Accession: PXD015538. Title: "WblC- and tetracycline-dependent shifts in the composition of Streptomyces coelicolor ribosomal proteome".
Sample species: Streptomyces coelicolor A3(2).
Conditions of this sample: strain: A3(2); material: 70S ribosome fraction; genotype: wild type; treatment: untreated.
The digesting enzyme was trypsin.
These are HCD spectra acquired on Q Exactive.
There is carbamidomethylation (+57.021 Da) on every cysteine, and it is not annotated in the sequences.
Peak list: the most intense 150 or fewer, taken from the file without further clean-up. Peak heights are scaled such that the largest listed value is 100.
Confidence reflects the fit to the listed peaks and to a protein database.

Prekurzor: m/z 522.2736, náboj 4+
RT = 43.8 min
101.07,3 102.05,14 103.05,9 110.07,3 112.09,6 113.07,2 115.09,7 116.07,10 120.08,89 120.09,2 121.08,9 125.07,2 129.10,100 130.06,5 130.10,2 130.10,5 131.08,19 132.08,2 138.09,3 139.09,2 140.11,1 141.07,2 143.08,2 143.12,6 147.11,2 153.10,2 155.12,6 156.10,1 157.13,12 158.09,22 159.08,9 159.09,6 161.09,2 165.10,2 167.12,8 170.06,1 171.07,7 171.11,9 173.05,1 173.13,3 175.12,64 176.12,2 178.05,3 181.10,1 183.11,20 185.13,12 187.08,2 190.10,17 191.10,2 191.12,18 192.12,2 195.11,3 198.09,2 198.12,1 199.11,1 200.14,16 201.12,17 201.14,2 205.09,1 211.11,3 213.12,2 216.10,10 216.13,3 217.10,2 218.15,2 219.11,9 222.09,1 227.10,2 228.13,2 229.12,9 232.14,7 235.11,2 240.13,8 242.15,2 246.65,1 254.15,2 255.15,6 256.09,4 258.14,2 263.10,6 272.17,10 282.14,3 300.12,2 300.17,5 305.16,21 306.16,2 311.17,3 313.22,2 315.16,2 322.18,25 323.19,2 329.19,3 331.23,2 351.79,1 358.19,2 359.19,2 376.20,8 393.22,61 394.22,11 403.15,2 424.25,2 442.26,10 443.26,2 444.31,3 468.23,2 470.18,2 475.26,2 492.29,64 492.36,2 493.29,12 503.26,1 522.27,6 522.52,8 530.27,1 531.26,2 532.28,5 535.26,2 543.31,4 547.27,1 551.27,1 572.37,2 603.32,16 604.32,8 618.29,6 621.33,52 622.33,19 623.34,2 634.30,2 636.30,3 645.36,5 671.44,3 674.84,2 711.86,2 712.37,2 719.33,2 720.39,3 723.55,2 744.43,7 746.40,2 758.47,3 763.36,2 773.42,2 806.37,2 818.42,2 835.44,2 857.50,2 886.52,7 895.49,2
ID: LAKETSTSKFDGTVEVAFR, 0.99
Molecular formula: C92H148N24O31
Backbone bonds with an ion: 10 of 18
Protein's organism: Streptomyces coelicolor
Precursor neutral mass: 2085.065 Da
Peak identities: 102.05 [immonium E], 112.09 [immonium R-NH3], 120.08 [immonium F], 121.08 [immonium F M+1], 143.12 [internal VA-CO], 157.13 [a(2)], 158.09 [y(1)-NH3], 167.12 [b(2)-H2O], 171.11 [internal VA], 173.05 [internal DG], 173.13 [internal TV-CO], 175.12 [y(1)], 176.12 [y(1) M+1], 183.11 [internal TV-H2O], 185.13 [b(2)], 191.12 [internal AF-CO], 192.12 [internal AF-CO M+1], 198.12 [internal SK-H2O], 200.14 [internal AK], 201.12 [internal TV], 201.14 [internal AK M+1], 211.11 [internal VE-H2O], 213.12 [b(4)-NH3²⁺], 216.13 [internal SK], 219.11 [internal AF], 229.12 [internal VE], 235.11 [internal FD-CO], 240.13 [internal KE-H2O], 246.65 [y(4)²⁺], 258.14 [internal KE], 263.10 [internal FD], 305.16 [y(2)-NH3], 306.16 [y(2)-NH3 M+1], 311.17 [y(5)²⁺], 313.22 [b(3)], 322.18 [y(2)], 323.19 [y(2) M+1], 359.19 [internal KET], 376.20 [y(3)-NH3], 393.22 [y(3)], 394.22 [y(3) M+1], 424.25 [b(4)-H2O], 442.26 [b(4)], 443.26 [b(4) M+1], 475.26 [y(4)-NH3], 492.29 [y(4)], 493.29 [y(4) M+1], 522.27 [precursor⁴⁺], 522.52 [precursor⁴⁺ M+1], 543.31 [b(5)], 603.32 [y(5)-H2O], 621.33 [y(5)], 622.33 [y(5) M+1], 623.34 [y(5) M+2], 674.84 [b(13)-H2O²⁺], 818.42 [b(8)]
Looks chimeric with: SAGASVQLLAK (2+), giving 147.11 [y(1)], 159.08 [b(2)], 216.10 [b(3)], 218.15 [y(2)], 331.23 [y(3)], 444.31 [y(4)], 572.37 [y(5)], 671.44 [y(6)], 758.47 [y(7)], 886.52 [y(9)]